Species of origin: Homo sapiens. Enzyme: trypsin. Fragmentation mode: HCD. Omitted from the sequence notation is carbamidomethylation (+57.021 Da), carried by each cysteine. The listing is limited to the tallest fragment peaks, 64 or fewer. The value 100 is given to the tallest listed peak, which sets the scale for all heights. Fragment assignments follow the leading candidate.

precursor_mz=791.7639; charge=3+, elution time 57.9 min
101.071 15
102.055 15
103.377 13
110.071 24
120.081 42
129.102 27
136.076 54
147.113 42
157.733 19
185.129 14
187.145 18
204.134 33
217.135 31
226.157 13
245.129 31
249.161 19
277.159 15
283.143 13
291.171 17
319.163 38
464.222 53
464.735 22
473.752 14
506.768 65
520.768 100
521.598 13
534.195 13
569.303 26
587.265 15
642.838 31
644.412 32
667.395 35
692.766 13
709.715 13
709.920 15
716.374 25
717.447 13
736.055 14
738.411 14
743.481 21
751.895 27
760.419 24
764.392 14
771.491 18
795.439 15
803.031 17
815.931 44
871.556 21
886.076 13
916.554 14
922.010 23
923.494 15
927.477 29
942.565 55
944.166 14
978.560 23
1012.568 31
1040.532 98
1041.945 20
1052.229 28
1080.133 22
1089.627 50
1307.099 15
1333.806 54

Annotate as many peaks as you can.
101.071 = Imm-Q | 110.071 = Imm-H | 120.081 = Imm-F | 129.102 = y1-H2O | 147.113 = y1 | 204.134 = y2 | 319.163 = y3 | 464.222 = b8²⁺ | 520.768 = b9²⁺ | 569.303 = b10²⁺ | 642.838 = b11²⁺ | 716.374 = b12²⁺ | 743.481 = y7 | 751.895 = b13²⁺ | 942.565 = y9 | 1040.532 = b9 | 1089.627 = y10

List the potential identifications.
1) VDSHFRQGIPFFAQVLLVDGK (prob. 99%)

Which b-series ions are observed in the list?
b8, b9, b10, b11, b12 and b13.

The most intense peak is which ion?
m/z 520.768 = b9²⁺; the first 9 residues (VDSHFRQGI), charge 2+.